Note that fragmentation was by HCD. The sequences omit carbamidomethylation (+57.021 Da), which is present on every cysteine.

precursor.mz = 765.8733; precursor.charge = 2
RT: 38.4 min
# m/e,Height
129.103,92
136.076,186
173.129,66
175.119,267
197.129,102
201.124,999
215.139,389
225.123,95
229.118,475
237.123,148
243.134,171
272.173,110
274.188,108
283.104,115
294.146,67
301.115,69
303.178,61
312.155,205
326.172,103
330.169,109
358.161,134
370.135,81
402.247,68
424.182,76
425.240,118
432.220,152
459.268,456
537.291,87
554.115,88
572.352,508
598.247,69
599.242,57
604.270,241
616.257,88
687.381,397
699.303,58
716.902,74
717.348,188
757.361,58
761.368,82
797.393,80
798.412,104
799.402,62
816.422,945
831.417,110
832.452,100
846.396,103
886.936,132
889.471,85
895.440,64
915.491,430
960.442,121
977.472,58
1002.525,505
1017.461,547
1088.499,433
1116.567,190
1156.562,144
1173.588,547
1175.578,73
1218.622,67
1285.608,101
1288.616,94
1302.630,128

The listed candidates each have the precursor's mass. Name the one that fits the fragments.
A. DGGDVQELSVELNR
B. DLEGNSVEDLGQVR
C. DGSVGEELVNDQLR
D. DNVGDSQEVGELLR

Option B. Matching the b and y ions to the spectrum gives 2 for A, 15 for B, 1 for C and 1 for D.

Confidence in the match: 0.99
Assignments: a2 at 201.124; y7 at 816.422; y11 at 1173.588; y5 at 572.352; y9 at 1002.525; b2 at 229.118; y4 at 459.268; y8 at 915.491; y6 at 687.381; internal-LE-28 at 215.139; y1 at 175.119; y10 at 1116.567; internal-LE at 243.134; y11-17 at 1156.562; b3 at 358.161; y12 at 1302.630; internal-EGN-18 at 283.104; a3 at 330.169; y2 at 274.188; y7-18 at 798.412; y12-17 at 1285.608; internal-LE-18 at 225.123; b6 at 616.257; b6-18 at 598.247; internal-EGN at 301.115; y3 at 402.247; y7-17 at 799.402; precursor-17(2+) at 757.361